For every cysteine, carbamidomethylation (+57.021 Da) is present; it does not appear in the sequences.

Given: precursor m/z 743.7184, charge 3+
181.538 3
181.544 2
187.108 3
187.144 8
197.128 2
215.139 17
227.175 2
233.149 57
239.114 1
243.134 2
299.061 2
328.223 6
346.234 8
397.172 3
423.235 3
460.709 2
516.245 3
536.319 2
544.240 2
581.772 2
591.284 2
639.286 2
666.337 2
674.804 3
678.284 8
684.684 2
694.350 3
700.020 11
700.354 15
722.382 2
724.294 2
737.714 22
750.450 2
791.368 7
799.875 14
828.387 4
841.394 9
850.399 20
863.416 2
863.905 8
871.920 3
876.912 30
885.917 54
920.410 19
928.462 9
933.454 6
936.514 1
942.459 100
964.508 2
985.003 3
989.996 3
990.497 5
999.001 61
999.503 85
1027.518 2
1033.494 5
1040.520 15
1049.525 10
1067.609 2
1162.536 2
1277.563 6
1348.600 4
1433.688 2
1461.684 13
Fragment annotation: y2 = 233.15, y3 = 346.23, y10 = 1067.61, b5 = 678.28, b6 = 791.37, b7 = 920.41, b7²⁺ = 460.71, b8 = 1033.49, b9 = 1162.54, b9²⁺ = 581.77, b10 = 1277.56, b10²⁺ = 639.29, b11 = 1348.60, b11²⁺ = 674.80, b12 = 1461.68, b13²⁺ = 799.88, b14²⁺ = 850.40, b15²⁺ = 885.92, b16²⁺ = 942.46, b17²⁺ = 999.00, b18²⁺ = 1049.53, y2-H2O = 215.14, y3-H2O = 328.22, y7-H2O = 750.45, b14-H2O²⁺ = 841.39, b15-H2O²⁺ = 876.91, b16-H2O²⁺ = 933.45, b17-H2O²⁺ = 990.00, b17-NH3²⁺ = 990.50, b18-H2O²⁺ = 1040.52, a12 = 1433.69, prec-H2O³⁺ = 737.71, int IL = 227.18, int HT = 239.11, int LE = 243.13, int AIHT = 423.24, b17²⁺ isotope = 999.50
Peptide candidates:
* RYNEDLELEDAIHTAILTL: 99%
Modified residues: none
Calculated mass: 2228.1325 Da
Share of listed intensity explained: 86%
Bonds covered: 14 of 18
Protein match: Proteasome subunit alpha type-2 (PSMA2, P25787)
Cleavage: one end was not made by the enzyme
Residues the ladder does not order: R1-D5

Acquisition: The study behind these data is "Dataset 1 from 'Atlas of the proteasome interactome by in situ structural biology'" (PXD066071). The sample under study is from Homo sapiens. Cells crosslinked with SDA and UV, streptavidin pull-down, TEV elution, digestion; peptides fractionated by size exclusion (Superdex 30) then SCX; Orbitrap Eclipse, BoxCar acquisition, optional FAIMS. Experimental condition: treatment: in situ SDA crosslinking with UV; fraction: SEC fraction 7. Proteolysis: trypsin. The experiment used Orbitrap Eclipse as its mass spectrometer.